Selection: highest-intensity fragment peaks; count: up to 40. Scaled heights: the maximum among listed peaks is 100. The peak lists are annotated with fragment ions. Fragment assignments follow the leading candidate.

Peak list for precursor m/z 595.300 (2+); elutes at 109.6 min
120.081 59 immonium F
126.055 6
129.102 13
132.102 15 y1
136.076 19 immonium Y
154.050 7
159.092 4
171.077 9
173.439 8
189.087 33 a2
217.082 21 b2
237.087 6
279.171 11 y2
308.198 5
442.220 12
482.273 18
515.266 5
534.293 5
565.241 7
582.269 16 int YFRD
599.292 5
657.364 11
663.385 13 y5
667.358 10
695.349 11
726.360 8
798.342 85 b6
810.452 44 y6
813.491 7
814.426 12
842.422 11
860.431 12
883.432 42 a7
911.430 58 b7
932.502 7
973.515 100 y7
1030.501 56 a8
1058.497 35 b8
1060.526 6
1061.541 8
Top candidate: SEYFRDLFI
Est. probability: 99%
Modifications: none | Backbone bonds with an ion: 6 of 8 | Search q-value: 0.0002 | Source protein: Zinc finger and BTB domain-containing protein 11 (ZBTB11, O95625) | Observed mass: 1188.585 Da

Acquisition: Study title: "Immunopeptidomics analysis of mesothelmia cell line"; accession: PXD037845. Organism of origin: Homo sapiens. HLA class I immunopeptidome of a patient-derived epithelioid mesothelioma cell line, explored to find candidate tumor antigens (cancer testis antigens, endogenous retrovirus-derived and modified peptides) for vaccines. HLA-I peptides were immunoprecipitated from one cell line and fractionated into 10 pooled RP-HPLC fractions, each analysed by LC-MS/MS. The analysis was done without digesting the sample with a protease. Data acquired on Orbitrap Fusion.